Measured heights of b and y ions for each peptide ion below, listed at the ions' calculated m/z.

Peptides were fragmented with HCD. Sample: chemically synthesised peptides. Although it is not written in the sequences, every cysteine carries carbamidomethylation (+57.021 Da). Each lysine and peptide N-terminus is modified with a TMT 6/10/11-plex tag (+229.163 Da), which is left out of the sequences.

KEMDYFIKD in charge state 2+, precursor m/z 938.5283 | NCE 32
481.773	80	b4^2+
491.303	549	y2
563.304	50	b5^2+
587.428	360	b1
604.387	210	y3
636.839	90	b6^2+
693.381	60	b7^2+
716.471	220	b2
751.455	140	y4
847.511	120	b3
872.010	669	b8^2+
914.518	719	y5
962.538	999	b4
1029.545	70	y6
1125.601	160	b5
1160.586	100	y7
1272.670	200	b6
1289.629	110	y8
1385.754	170	b7

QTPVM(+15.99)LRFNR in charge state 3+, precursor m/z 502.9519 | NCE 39
120.081	30	imm(F)
175.119	320	y1
289.162	50	y2
296.669	20	y4^2+
353.211	140	y5^2+
358.229	270	b1
436.230	180	y3
459.276	999	b2
524.790	30	y8^2+
536.313	30	b7^2+
575.313	170	y9^2+
655.398	190	b4
666.868	30	b9^2+
802.433	20	b5

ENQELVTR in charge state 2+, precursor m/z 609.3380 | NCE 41
175.119	480	y1
276.167	90	y2
359.213	240	b1
375.235	60	y3
473.256	130	b2
488.319	260	y4
601.314	320	b3
617.362	60	y5
730.357	999	b4
745.420	80	y6
843.441	569	b5
859.463	220	y7
942.509	160	b6

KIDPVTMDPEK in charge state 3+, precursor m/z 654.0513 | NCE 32
294.218	20	b1^2+
301.689	50	y3^2+
350.760	20	b2^2+
359.203	10	y4^2+
376.276	60	y1
408.273	999	b3^2+
456.800	30	b4^2+
505.318	30	y2
506.334	100	b5^2+
556.858	60	b6^2+
602.371	390	y3
622.378	30	b7^2+
679.891	270	b8^2+
717.398	60	y4
815.539	40	b3
848.439	30	y5
949.486	50	y6
1145.607	190	y8
1358.775	20	b8

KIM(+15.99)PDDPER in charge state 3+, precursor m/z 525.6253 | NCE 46
175.119	519	y1
294.218	140	b1^2+
304.162	20	y2
350.760	110	b2^2+
401.214	999	y3
424.277	20	b3^2+
516.241	70	y4
587.428	50	b1
587.831	20	b6^2+
700.512	10	b2
728.321	30	y6

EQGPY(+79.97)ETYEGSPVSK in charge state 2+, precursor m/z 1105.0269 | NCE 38
359.213	999	b1
376.276	549	y1
463.308	859	y2
487.271	879	b2
544.293	539	b3
562.376	60	y3
641.346	20	b4
659.429	939	y4
746.461	170	y5
803.482	390	y6
884.375	60	b5
932.525	170	y7
1013.418	100	b6
1095.588	110	y8
1114.466	40	b7
1196.636	110	y9
1277.529	40	b8
1325.679	40	y10
1406.571	70	b9
1463.593	30	b10
1550.625	20	b11
1568.708	20	y11
1665.761	30	y12
1722.782	30	y13

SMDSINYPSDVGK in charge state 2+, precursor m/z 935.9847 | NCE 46
317.202	350	b1
376.276	130	y1
433.297	220	y2
448.243	120	b2
532.366	180	y3
563.270	999	b3
647.393	40	y4
650.302	460	b4
734.425	30	y5
763.386	100	b5
831.477	90	y6
877.429	160	b6
994.541	20	y7

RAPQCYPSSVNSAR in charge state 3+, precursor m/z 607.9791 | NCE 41
175.119	370	y1
193.639	120	b1^2+
277.684	30	b3^2+
341.714	110	b4^2+
386.271	40	b1
409.212	40	y8^2+
421.729	390	b5^2+
447.231	50	y4
457.308	40	b2
503.261	220	b6^2+
551.787	20	b7^2+
554.361	90	b3
595.303	120	b8^2+
633.331	140	y6
638.819	190	b9^2+
682.420	70	b4
688.353	100	b10^2+
720.363	340	y7
745.375	120	b11^2+
817.416	999	y8
824.409	50	b13^2+
842.450	40	b5
980.480	140	y9
1005.514	50	b6
1140.510	100	y10
1365.622	30	y12

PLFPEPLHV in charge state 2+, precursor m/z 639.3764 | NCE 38
255.145	999	y2
327.223	10	b1
368.229	30	y3
440.307	350	b2
465.282	120	y4
580.837	30	b8^2+
587.375	839	b3
684.428	20	b4
691.377	40	y6
813.471	539	b5
910.524	70	b6
1023.608	260	b7

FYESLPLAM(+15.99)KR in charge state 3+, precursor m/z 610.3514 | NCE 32
175.119	303	y1
266.692	143	y2^2+
377.239	285	b1
480.797	232	y6^2+
537.339	36	y7^2+
540.302	178	b2
580.855	357	y8^2+
645.376	161	y9^2+
669.345	392	b3
726.908	518	y10^2+
756.377	696	b4
827.968	250	b10^2+
869.461	999	b5
960.586	125	y6
1079.597	89	b7
1150.635	36	b8

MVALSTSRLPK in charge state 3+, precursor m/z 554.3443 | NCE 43
237.168	80	y2^2+
361.211	420	b1
376.276	460	y1
415.276	30	y5^2+
460.279	440	b2
473.328	999	y2
509.316	30	y7^2+
531.316	799	b3
538.310	110	b8^2+
586.413	130	y3
601.377	60	y9^2+
644.400	310	b4
650.911	80	y10^2+
731.432	160	b5
832.480	30	b6
919.512	90	b7
1017.625	60	y7
1130.709	60	y8
1201.747	60	y9
1300.815	50	y10